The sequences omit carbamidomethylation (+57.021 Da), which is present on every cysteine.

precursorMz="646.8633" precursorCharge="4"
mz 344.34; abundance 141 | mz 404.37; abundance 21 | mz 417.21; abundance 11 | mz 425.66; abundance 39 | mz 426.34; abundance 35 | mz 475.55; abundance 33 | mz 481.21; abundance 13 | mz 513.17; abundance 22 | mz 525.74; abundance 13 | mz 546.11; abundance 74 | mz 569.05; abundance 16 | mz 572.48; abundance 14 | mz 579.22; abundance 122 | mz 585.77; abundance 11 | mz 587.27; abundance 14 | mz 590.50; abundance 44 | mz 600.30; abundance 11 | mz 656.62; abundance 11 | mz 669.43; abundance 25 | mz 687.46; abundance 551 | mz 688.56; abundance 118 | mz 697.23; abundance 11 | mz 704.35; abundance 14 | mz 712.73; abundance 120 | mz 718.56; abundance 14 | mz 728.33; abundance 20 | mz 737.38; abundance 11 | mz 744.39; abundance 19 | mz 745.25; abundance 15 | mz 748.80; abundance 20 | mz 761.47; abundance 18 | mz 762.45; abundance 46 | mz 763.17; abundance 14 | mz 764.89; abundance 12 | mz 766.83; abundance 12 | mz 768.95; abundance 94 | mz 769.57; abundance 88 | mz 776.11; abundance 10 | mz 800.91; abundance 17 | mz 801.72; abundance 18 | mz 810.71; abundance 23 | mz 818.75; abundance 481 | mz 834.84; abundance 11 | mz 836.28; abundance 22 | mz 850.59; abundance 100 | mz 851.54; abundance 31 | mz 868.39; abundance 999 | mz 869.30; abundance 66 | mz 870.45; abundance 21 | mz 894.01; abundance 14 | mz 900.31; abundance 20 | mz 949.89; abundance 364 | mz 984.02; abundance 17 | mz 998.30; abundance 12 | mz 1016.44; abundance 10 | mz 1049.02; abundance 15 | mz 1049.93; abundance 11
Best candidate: VKVDEVGGEALGRLLVVYPWTQR 0.99
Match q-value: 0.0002; Residues whose order the peaks leave open: V1-L14, T21-R23
Assigned peaks: 404.37 = y3, 590.50 = y4, 687.46 = y5, 344.34 = y5^2+, 850.59 = y6, 712.73 = b14^2+, 768.95 = b15^2+, 818.75 = b16^2+, 868.39 = b17^2+, 579.22 = b17^3+, 949.89 = b18^2+, 669.43 = y5-H2O, 688.56 = y5 iso1, 851.54 = y6 iso1

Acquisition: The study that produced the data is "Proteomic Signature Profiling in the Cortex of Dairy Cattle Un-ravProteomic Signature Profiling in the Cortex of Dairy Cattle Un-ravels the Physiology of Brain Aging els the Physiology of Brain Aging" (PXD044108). The biological material was derived from Bos taurus. Protease used: trypsin. MS/MS on LTQ Orbitrap, fragmentation by CID. Fragment m/z values are accurate only to about 0.5.